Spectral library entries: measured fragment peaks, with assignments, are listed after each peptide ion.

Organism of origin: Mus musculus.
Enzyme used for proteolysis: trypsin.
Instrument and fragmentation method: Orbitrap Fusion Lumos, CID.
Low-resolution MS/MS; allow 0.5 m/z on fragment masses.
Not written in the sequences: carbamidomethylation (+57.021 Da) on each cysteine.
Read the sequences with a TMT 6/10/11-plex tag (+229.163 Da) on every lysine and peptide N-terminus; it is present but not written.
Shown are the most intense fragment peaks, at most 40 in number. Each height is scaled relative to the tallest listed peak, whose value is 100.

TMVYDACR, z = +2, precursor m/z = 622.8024
230.1 9
290.1 12
406.2 69 y(3)
419.2 8
462.2 8 b(2)
542.8 22
544.2 12
561.3 13 b(3)
577.3 10
590.9 11
600.8 12
601.7 13
604.9 22
606.7 8
610.6 19
613.9 34 p-H2O++
616.8 20
660.0 17
661.9 14
724.4 40 b(4)
726.1 8
762.0 10
775.0 7
789.0 51
810.5 6
819.0 9
839.3 94 b(5)
840.5 7
846.6 100
854.9 81
856.4 35
910.4 13 b(6)
914.4 10 y(7)
1015.6 7
1070.5 9 b(7)
1086.5 10
1087.5 10
1088.6 9
1089.5 9
1090.5 8
Estimated confidence: high, 99%